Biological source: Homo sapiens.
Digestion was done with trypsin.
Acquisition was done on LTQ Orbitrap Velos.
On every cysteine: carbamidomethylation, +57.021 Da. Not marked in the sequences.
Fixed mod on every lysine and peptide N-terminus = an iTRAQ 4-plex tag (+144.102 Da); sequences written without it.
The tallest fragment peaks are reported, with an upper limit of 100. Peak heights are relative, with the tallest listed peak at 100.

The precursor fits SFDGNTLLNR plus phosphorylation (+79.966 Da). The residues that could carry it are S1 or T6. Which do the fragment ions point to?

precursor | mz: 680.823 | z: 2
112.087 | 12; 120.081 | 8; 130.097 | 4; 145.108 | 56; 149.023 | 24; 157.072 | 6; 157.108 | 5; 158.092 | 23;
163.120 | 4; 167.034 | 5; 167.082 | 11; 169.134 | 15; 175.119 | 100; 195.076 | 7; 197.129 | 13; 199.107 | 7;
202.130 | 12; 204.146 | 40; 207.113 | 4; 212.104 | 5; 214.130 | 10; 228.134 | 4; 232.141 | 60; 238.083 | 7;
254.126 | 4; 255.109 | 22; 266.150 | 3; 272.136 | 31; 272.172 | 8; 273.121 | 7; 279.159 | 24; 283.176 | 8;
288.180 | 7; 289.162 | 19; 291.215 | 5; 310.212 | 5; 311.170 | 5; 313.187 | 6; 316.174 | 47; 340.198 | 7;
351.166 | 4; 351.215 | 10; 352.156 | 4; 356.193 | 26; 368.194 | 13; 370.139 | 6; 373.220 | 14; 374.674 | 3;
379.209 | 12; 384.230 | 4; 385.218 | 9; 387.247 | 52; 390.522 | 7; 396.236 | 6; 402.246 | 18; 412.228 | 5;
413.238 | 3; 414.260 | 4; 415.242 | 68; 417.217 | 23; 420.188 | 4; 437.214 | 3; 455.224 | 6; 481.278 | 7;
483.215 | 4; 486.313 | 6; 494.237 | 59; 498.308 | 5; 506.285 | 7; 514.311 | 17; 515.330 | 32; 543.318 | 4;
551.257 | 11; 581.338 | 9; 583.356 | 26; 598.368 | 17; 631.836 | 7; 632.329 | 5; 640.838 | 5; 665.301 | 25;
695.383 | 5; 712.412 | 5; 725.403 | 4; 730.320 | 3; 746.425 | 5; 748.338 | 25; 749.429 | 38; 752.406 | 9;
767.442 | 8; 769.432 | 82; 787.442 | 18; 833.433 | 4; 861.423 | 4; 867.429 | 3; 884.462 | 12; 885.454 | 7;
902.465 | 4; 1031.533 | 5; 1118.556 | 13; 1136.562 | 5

Site assignment: T6 (SFDGNT[+79.9663]LLNR). Looking at b(1) at 232.141, b(3) at 494.237 and b(5) at 665.301, the match is with T6, not with S1.

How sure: firm
Fragment assignments: 175.119 is y(1) +R, 289.162 is y(2) +N, 402.246 is y(3) +L, 515.330 is y(4) +L, 232.141 is b(1) +S, 379.209 is b(2) +F, 494.237 is b(3) +D, 551.257 is b(4) +G, 665.301 is b(5) +N, 157.108 is y(1)-H2O, 158.092 is y(1)-NH3, 272.136 is y(2)-NH3, 384.230 is y(3)-H2O, 385.218 is y(3)-NH3, 498.308 is y(4)-NH3, 598.368 is y(5)-H3PO4, 712.412 is y(6)-H3PO4, 769.432 is y(7)-H3PO4, 884.462 is y(8)-H3PO4, 1031.533 is y(9)-H3PO4, 748.338 is b(6)-H3PO4, 861.423 is b(7)-H3PO4, 204.146 is a(1), 351.215 is a(2), 631.836 is precursor-H3PO4 2+, 228.134 is LN internal, 112.087 is imm(R-NH3), 120.081 is imm(F), 145.108 is whole tag, 632.329 is precursor-H3PO4 2+ 13C, 885.454 is y(8)-H3PO4 13C